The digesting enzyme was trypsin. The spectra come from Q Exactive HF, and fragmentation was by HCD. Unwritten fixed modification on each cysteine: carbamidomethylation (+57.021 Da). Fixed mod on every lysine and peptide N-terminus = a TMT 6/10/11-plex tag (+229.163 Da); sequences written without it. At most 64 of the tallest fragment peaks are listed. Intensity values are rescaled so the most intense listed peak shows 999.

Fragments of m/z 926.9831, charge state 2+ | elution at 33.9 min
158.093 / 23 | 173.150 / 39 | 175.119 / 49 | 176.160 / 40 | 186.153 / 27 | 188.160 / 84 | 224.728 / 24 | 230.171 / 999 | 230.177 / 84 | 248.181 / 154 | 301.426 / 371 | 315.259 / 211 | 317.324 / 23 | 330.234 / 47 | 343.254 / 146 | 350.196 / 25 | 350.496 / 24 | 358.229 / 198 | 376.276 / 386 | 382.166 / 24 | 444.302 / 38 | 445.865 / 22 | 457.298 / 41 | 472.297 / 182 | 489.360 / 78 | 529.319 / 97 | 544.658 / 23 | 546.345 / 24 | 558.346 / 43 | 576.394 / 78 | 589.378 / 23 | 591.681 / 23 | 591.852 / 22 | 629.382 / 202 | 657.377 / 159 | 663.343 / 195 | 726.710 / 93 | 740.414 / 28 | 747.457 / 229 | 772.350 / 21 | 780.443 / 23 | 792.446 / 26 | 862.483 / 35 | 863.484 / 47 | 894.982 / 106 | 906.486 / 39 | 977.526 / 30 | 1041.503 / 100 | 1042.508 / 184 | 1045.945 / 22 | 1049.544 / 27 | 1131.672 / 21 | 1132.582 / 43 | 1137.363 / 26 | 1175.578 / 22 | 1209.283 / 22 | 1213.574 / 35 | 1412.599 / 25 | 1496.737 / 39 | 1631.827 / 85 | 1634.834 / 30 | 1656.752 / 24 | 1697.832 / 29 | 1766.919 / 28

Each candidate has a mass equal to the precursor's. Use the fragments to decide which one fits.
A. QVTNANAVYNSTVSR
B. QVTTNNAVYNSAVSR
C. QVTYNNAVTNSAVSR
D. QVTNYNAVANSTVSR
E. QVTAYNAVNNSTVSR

E
Match counts for b and y ions: 5 for A, 4 for B, 5 for C, 5 for D and 9 for E.

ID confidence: 90%
Annotated peaks: 158.093 is y1-NH3, 175.119 is y1, 230.171 is cleaved tag, 330.234 is a1, 358.229 is b1, 457.298 is b2, 558.346 is b3, 629.382 is b4, 663.343 is y6, 792.446 is b5, 906.486 is b6, 977.526 is b7
Probable second peptide in the scan: LEGQM(+15.99)GEDGNSIK (2+, m/z 926.48): 376.276 is y1, 472.297 is b2, 489.360 is y2, 529.319 is b3, 576.394 is y3, 657.377 is b4, 747.457 is y5, 862.483 is y6